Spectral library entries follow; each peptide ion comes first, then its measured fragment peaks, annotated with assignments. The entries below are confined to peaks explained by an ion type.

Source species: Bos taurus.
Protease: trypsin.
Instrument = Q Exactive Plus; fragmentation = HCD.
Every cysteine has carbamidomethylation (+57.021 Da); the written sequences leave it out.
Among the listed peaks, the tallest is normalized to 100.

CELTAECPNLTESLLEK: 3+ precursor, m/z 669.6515
129.102	14	y1-H2O
130.086	15	y1-NH3
133.043	87	a1
147.113	29	y1
173.092	13	int TA
184.108	19	int PN-CO
199.072	29	int ES-H2O
201.087	12	int AE
212.103	100	int PN
215.139	12	int LT
217.082	13	int ES
258.144	19	y2-H2O
262.085	37	a2
276.155	30	y2
290.080	100	b2
325.186	16	int PNL
361.118	14	int AEC
372.133	12	int CPN
389.241	29	y3
403.164	50	b3
486.203	20	b4-H2O
502.324	12	y4
504.212	23	b4
557.240	26	b5-H2O
563.804	11	y10-NH3^2+
572.319	31	y10^2+
575.249	32	b5
589.356	34	y5
643.324	11	y11-H2O^2+
686.283	18	b6-H2O
704.296	34	b6
718.399	44	y6
819.447	91	y7
864.322	17	b7
932.530	36	y8
1046.568	17	y9
1126.598	24	y10-NH3
1143.630	39	y10
Posterior probability: 0.99

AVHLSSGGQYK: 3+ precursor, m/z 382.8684
129.102	33	y1-H2O
130.086	23	y1-NH3
136.076	26	Imm-Y
143.118	36	a2
145.061	8	int SG
147.113	42	y1
186.088	18	int GQ
209.141	7	int VH-CO
223.155	33	int HL-CO
237.134	46	int VH
239.618	9	y4-NH3^2+
243.108	33	int GGQ
245.642	5	b5-H2O^2+
248.132	10	y4^2+
251.150	40	int HL
268.130	8	y5-NH3^2+
276.643	6	y5^2+
290.161	30	b3-H2O
308.171	100	b3
310.176	73	y2
330.140	7	int SGGQ
350.218	8	int VHL
420.221	8	y8^2+
421.208	26	y3-NH3
421.257	18	b4
438.234	7	y3
478.229	6	y4-NH3
479.739	5	y9-H2O^2+
488.743	10	y9^2+
490.276	10	b5-H2O
495.256	42	y4
508.288	11	b5
552.277	72	y5
639.311	31	y6
726.343	18	y7
839.430	8	y8
Posterior probability: 0.99